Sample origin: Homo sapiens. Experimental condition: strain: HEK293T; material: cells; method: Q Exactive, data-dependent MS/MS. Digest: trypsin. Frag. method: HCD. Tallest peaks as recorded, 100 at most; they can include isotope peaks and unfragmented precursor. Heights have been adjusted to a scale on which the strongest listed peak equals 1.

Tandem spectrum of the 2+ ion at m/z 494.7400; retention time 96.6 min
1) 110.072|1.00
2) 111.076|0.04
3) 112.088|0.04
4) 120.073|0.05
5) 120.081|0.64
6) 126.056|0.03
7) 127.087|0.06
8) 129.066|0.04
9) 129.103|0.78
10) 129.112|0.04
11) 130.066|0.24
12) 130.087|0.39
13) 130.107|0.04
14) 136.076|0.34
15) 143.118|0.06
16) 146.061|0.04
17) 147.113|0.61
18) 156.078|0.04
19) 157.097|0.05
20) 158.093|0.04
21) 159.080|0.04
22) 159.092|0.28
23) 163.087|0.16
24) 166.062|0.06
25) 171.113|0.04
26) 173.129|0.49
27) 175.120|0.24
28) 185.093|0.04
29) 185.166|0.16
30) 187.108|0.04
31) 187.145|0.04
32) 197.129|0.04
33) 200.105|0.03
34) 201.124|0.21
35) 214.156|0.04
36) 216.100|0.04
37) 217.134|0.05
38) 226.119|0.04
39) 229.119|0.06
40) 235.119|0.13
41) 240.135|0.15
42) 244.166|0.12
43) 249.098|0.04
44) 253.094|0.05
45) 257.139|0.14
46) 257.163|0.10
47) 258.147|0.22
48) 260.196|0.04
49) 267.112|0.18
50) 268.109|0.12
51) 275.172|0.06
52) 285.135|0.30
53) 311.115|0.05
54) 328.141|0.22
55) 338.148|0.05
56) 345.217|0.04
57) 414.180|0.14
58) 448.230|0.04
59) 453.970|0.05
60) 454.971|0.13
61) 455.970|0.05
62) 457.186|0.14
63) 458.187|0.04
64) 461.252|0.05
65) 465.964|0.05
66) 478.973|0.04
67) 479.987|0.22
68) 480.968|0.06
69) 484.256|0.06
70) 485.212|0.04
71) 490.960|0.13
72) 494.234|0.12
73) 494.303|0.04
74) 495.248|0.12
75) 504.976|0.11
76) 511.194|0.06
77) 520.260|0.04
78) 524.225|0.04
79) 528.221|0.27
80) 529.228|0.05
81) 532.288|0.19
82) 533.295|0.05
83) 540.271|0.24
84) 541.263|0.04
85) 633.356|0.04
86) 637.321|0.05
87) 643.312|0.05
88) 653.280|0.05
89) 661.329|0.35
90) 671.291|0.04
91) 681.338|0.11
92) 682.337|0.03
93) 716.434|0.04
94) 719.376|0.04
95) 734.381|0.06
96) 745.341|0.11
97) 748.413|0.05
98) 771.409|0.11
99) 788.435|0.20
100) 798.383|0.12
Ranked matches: {"[+43.0058]-FHEAWQK": "90%"}
Modifications: carbamylation on the N-terminus | Elemental formula: C46H61N13O12 | Error: +9.3 ppm | Cleavages seen: 6 of 6 | From protein: CTP synthase 2 (CTPS2, Q9NRF8) | Location: 354-360
Identified fragments: 110.072 H immonium | 111.076 H immonium isotope | 120.081 F immonium | 129.103 y1-H2O | 130.087 y1-NH3 | 147.113 y1 | 159.092 W immonium | 163.087 a1 | 257.163 y2-H2O | 258.147 y2-NH3 | 275.172 y2 | 328.141 b2 | 338.148 int(HEA) | 457.186 b3 | 458.187 b3 isotope | 461.252 y3 | 524.225 int(HEAW) | 528.221 b4 | 529.228 b4 isotope | 532.288 y4 | 533.295 y4 isotope | 661.329 y5 | 798.383 y6